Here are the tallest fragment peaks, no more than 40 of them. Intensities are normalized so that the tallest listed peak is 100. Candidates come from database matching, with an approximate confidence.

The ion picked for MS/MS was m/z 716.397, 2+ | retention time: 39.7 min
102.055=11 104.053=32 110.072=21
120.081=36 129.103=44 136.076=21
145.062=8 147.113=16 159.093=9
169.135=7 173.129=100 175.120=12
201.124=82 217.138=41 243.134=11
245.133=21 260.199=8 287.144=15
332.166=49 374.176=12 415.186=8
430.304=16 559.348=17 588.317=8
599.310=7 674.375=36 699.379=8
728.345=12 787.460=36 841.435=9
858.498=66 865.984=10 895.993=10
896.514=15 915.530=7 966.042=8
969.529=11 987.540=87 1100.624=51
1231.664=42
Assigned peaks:
* 102.055 = E immonium
* 104.053 = M immonium
* 129.103 = y1-H2O
* 147.113 = y1
* 173.129 = a2
* 201.124 = b2
* 217.138 = int IM-CO
* 243.134 = int LE
* 245.133 = int IM
* 260.199 = y2
* 332.166 = b3
* 374.176 = int MLE
* 415.186 = int IDEG
* 430.304 = y4
* 559.348 = y5
* 674.375 = y6
* 787.460 = y7
* 858.498 = y8
* 969.529 = y9-H2O
* 987.540 = y9
* 1100.624 = y10
* 1231.664 = y11
Assignment: SIMLEAIDEGLIK
Chance of being right: 0.99
Modifications: none; Formula: C63H110N14O21S; Bond coverage: 10 of 12; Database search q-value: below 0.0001; From protein: 3-isopropylmalate dehydratase large subunit (leuC, Q6LY44); Residues: 339-351; Order taken from the database: S1-I2, G10-L11

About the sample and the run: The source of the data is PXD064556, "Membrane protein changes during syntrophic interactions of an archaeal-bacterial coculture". The study covers Nitratidesulfovibrio vulgaris str. Hildenborough and Methanococcus maripaludis S2. Experimental condition: material: whole cells; medium: CCMA medium, anaerobic, 37 °C; time: stationary phase. Protein digestion was performed with trypsin. Fragment spectra were generated by HCD and measured on Orbitrap Exploris 480.